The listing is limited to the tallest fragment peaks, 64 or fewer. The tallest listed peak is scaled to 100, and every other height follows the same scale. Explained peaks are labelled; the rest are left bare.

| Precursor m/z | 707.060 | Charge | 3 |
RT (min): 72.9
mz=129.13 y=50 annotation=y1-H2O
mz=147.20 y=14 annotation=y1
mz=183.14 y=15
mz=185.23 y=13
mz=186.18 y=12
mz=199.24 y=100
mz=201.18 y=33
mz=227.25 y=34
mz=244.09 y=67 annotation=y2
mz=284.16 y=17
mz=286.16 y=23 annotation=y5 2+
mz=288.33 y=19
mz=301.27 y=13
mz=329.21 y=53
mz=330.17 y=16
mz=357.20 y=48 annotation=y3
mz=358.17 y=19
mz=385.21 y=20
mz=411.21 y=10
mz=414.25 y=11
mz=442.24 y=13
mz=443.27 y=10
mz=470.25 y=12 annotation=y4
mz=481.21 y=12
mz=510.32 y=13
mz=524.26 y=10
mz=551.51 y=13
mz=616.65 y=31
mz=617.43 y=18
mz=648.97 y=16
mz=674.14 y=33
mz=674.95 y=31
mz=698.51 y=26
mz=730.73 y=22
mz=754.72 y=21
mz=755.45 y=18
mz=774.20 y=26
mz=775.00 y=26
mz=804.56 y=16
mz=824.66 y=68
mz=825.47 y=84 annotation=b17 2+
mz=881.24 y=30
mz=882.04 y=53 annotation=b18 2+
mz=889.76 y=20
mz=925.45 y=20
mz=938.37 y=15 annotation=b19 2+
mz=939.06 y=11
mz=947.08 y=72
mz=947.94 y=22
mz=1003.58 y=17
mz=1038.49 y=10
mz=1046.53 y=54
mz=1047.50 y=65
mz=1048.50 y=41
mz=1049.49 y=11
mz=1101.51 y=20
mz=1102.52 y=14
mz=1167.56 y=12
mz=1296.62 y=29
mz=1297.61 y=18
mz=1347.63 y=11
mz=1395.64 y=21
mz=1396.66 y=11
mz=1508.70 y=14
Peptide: ELLESGPLPAAQEAAATLLPK
Conf.: good
Close rivals: none in contention
PTMs: none | Formula: C95H159N23O31 | Calculated monoisotopic mass: 2118.1572 Da | Matched intensity: 21% | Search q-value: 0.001 | Protein match: Myeloid zinc finger 1 (Mzf1, S4R1L6) | Precursor neutral mass: 2118.158 Da

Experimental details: Enzymatic digestion was performed using trypsin. Spectra from Orbitrap Fusion, fragmentation method HCD. Fragment m/z values are accurate only to about 0.5.